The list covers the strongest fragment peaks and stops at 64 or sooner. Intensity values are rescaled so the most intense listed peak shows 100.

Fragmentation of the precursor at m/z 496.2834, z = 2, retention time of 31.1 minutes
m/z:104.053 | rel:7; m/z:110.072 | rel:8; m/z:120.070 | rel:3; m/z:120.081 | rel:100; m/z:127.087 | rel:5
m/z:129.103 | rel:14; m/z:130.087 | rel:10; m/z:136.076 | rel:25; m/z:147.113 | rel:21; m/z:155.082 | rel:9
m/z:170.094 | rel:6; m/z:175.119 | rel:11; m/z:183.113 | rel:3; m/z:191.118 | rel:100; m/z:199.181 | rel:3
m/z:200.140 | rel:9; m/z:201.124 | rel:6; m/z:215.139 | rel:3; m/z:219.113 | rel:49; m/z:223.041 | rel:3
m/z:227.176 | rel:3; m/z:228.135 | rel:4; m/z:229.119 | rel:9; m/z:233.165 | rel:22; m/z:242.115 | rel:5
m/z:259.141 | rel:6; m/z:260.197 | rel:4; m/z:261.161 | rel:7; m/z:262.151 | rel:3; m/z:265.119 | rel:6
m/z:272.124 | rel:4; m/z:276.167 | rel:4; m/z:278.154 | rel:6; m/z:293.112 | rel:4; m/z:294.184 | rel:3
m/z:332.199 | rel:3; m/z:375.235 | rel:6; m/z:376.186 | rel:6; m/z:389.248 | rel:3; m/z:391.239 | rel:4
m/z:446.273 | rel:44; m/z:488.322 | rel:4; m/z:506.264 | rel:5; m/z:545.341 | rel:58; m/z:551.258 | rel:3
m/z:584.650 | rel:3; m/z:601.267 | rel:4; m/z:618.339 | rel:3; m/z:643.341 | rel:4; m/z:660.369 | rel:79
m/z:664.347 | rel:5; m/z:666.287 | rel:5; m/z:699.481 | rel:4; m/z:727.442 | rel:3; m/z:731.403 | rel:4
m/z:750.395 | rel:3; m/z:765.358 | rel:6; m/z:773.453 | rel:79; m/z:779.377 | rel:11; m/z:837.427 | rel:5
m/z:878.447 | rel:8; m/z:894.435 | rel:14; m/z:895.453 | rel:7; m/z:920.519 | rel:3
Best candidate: AFLDVGITR
Certainty: very strong, 99%
Modified residues: none | Formula: C45H74N12O13 | Calculated monoisotopic mass: 990.5498 Da | Mass error: +2.4 ppm | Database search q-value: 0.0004 | Measured neutral mass: 990.552 Da | Residues whose order the peaks leave open: none
Peak assignments: 120.081: imm(F), 175.119: y1, 191.118: a2, 201.124: internal LD-CO, 215.139: internal IT, 219.113: b2, 229.119: internal LD, 233.165: internal FL-CO, 259.141: y2-NH3, 261.161: internal FL, 272.124: internal DVG, 276.167: y2, 332.199: b3, 376.186: internal FLD, 389.248: y3, 446.273: y4, 545.341: y5, 643.341: y6-NH3, 660.369: y6, 773.453: y7, 920.519: y8

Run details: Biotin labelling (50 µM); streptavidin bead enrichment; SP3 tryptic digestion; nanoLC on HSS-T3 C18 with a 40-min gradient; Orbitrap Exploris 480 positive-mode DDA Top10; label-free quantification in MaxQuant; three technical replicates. Sample conditions: organism: Plasmodium falciparum; strain: NF54; extract: streptavidin pull-down of biotinylated proteins; method: nanoLC-MS/MS Orbitrap Exploris 480 DDA positive mode. Digestion: trypsin. The data were collected using HCD fragmentation.